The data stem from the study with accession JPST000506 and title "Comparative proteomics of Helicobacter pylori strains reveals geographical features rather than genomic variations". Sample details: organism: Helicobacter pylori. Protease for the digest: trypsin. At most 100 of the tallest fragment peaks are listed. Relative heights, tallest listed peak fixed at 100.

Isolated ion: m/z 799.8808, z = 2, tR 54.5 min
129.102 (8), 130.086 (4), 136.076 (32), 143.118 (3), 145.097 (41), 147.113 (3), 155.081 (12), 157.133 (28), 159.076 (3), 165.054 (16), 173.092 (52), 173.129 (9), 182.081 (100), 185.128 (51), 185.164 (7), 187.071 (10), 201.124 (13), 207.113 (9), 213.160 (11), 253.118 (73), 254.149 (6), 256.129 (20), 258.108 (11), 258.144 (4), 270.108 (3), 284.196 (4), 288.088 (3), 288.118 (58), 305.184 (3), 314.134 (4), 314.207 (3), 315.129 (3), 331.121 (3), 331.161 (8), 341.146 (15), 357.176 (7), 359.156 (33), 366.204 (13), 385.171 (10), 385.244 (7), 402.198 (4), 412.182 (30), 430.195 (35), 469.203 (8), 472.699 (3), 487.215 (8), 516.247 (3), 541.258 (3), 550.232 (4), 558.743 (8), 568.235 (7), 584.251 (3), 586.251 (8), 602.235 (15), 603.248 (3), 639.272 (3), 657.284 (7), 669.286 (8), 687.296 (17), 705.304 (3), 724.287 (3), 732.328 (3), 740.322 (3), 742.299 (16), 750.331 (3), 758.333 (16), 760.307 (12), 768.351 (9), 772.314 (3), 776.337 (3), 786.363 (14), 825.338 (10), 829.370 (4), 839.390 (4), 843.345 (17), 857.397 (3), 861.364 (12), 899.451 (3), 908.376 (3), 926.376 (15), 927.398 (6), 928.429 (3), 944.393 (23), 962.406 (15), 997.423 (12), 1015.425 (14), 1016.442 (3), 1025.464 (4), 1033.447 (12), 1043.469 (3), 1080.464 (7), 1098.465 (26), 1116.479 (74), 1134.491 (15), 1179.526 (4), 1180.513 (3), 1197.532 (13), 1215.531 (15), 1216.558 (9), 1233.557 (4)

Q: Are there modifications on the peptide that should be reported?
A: None.

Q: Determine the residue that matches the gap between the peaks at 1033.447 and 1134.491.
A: Difference 101.044, in line with threonine (T) (residue mass 101.048).

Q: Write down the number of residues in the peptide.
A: The peptide has 17 residues.

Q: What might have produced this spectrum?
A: TADAAGDGTTTATVLAY
Est. probability: 0.99

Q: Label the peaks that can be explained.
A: y1 (182.081); y2 (253.118); y3 (366.204); b2 (173.092); b3 (288.118); b4 (359.156); b5 (430.195); b6 (487.215); b7 (602.235); b9 (760.307); b10 (861.364); b11 (962.406); b12 (1033.447); b13 (1134.491); b14 (1233.557); b2-H2O (155.081); b3-H2O (270.108); b4-H2O (341.146); b5-H2O (412.182); b6-H2O (469.203); b9-H2O (742.299); b10-H2O (843.345); b11-H2O (944.393); b12-H2O (1015.425); b13-H2O (1116.479); a2 (145.097); a4 (331.161); a5 (402.198); internal LA-CO (157.133); internal GT (159.076); internal TV-CO (173.129); internal LA (185.128); internal VL-CO (185.164); internal AD (187.071); internal TV (201.124); internal VL (213.160); internal ADA (258.108); internal VLA (284.196); internal TVL (314.207); internal DAAG (315.129); internal ATVL (385.244); immonium Y (136.076)

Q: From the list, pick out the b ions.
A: b2, b3, b4, b5, b6, b7, b9, b10, b11, b12, b13 and b14.

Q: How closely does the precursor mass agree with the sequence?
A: The calculated m/z comes out at 799.8808, for an error of -0.1 ppm.